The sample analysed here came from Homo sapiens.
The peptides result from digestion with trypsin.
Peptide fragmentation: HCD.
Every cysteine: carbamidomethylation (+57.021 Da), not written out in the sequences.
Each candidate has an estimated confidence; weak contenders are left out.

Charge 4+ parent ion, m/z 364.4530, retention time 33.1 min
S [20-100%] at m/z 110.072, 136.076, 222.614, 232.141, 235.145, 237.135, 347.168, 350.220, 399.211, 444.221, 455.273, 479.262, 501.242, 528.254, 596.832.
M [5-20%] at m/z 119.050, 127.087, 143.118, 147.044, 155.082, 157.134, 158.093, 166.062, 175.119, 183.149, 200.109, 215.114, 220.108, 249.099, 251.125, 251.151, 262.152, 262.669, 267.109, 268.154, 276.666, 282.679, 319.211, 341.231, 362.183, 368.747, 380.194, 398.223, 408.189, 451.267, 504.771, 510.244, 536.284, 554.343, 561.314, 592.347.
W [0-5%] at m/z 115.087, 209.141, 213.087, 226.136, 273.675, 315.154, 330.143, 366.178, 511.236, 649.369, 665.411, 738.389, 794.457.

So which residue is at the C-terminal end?
Arginine, symbol R.

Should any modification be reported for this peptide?
No, none to report.

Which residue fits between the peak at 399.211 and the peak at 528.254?
The two peaks differ by 129.043; this matches glutamate (E), residue mass 129.043.

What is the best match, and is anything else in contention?
#1 YVAIRNPIEHSR 0.99

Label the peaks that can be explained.
110.072  Imm-H
136.076  Imm-Y
158.093  y1-NH3
175.119  y1
200.109  y3++
235.145  a2
262.152  y2
341.231  internal-AIR
362.183  internal-IEH-H2O
380.194  internal-IEH
398.223  y10+++
399.211  y3
455.273  b8-H2O++
504.771  y8++
510.244  y4-H2O
528.254  y4
561.314  y9++
596.832  y10++
738.389  y6

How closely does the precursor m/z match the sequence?
The m/z calculates to 364.4520, so the error is +2.7 ppm.